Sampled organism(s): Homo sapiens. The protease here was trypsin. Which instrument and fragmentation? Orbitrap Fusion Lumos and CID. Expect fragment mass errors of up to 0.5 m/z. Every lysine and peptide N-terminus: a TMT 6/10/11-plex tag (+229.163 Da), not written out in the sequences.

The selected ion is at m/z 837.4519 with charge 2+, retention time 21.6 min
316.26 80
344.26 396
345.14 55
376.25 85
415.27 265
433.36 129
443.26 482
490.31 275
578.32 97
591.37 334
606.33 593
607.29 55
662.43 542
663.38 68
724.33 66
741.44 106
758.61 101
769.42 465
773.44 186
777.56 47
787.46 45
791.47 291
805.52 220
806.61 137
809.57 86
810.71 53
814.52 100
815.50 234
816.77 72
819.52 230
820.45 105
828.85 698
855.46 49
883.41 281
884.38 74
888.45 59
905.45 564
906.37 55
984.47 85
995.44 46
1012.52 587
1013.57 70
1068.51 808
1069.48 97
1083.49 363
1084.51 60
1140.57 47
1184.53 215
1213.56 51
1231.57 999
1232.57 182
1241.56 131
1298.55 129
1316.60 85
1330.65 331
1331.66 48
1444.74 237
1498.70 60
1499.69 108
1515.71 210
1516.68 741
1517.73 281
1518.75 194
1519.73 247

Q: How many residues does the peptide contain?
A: Number of residues: 11.

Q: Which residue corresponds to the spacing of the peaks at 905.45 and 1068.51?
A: Delta = 163.06; match: tyrosine (Y) (residue mass 163.06).

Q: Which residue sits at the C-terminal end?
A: Lysine (K)

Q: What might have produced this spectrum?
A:
1. NVYYNEATGGK (prob. 0.99)

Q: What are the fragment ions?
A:
376.25  y1
433.36  y2
490.31  y3
591.37  y4
662.43  y5
791.47  y6
905.45  y7
1068.51  y8
1231.57  y9
1330.65  y10
344.26  b1
443.26  b2
606.33  b3
769.42  b4
883.41  b5
1012.52  b6
1083.49  b7
1184.53  b8
1241.56  b9
1298.55  b10
773.44  y6-18
888.45  y7-17
995.44  b6-17
316.26  a1
578.32  a3
741.44  a4
855.46  a5
984.47  a6
415.27  a2 or y2-18
828.85  prec-18(2+)
663.38  y5 M+1
884.38  b5 M+1
906.37  y7 M+1
1013.57  b6 M+1
1069.48  y8 M+1
1084.51  b7 M+1
1232.57  y9 M+1
1331.66  y10 M+1

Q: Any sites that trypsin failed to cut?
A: Missed sites: 0.